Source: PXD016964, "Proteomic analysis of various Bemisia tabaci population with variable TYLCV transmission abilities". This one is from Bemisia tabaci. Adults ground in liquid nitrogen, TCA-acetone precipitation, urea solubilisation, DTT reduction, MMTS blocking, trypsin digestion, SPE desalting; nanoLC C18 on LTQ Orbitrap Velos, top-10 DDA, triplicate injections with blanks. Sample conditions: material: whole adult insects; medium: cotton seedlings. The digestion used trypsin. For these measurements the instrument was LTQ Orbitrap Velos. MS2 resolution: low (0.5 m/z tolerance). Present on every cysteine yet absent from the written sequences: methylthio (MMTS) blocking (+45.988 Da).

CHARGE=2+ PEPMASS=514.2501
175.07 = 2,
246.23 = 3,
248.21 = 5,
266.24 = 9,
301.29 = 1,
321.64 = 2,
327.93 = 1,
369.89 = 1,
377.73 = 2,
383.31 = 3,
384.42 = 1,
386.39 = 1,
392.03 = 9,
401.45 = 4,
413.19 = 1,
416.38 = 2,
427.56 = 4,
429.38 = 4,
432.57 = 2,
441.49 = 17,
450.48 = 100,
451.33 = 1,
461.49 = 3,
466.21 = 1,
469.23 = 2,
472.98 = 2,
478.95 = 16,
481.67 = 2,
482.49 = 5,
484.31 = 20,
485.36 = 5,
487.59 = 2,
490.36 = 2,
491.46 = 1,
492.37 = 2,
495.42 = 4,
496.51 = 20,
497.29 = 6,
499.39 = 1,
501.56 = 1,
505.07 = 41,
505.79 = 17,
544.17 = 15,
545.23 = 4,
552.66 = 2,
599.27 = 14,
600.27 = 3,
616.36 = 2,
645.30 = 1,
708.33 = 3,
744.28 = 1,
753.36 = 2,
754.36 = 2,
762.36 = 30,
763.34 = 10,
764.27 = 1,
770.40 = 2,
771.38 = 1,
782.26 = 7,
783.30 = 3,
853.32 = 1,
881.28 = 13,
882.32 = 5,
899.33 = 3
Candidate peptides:
1. AGHYDTHVK - confident
Modifications: none | Formula: C45H66N14O14 | Precursor mass error: -2.6 ppm | Matched intensity: 70% | Protein: Protein disulfide-isomerase (BEMITA_LOCUS9406, A0A9P0AFJ2) | Protein positions: 264-272 | Protein's organism: Bemisia tabaci | Neutral mass: 1026.486 Da | Order not fixed by the main ion series: none
Peaks accounted for: 246.23 y_2+, 248.21 b_3-H2O+, 266.24 b_3+, 383.31 y_3+, 441.49 y_7-H2O++ or b_8++, 450.48 y_7++, 478.95 y_8++, 484.31 y_4+, 485.36 y_4+ iso1, 505.07 precursor-H2O++, 544.17 b_5+, 545.23 b_5+ iso1, 599.27 y_5+, 600.27 y_5+ iso1, 762.36 y_6+, 763.34 y_6+ iso1, 782.26 b_7+, 783.30 b_7+ iso1, 881.28 b_8+, 899.33 y_7+